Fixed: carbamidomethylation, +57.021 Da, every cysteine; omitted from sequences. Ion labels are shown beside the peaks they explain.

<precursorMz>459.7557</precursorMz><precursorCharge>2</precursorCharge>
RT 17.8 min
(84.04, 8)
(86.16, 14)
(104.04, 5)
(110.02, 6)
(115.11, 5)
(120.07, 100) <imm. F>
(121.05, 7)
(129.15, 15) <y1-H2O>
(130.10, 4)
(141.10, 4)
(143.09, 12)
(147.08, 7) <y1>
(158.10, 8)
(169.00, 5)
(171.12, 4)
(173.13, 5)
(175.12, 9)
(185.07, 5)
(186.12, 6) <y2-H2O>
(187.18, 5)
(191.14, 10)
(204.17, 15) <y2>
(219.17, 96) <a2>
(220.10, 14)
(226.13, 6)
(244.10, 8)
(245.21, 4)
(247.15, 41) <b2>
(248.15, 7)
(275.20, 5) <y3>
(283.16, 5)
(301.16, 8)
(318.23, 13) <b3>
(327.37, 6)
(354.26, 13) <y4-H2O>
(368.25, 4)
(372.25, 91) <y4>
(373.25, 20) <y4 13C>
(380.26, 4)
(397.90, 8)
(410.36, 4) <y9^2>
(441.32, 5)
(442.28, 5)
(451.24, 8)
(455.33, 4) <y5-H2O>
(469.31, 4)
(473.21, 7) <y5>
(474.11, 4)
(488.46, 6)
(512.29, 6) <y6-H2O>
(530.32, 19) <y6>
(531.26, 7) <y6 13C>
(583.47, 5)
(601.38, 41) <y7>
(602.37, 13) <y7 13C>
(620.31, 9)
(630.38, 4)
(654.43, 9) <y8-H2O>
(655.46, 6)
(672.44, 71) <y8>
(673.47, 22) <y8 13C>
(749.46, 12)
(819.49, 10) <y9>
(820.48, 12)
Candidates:
* VFAAGTPAGK (prob. 99%)
Mods: none; Chemical formula: C42H67N11O12; Explained intensity: 70%; Bond coverage: 9 of 9; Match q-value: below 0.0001

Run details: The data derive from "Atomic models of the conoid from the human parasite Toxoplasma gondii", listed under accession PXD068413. The sample comes from Toxoplasma gondii. Proteolysis was carried out with trypsin. Instrument = Orbitrap Eclipse. MS2 resolution: low (0.5 m/z tolerance).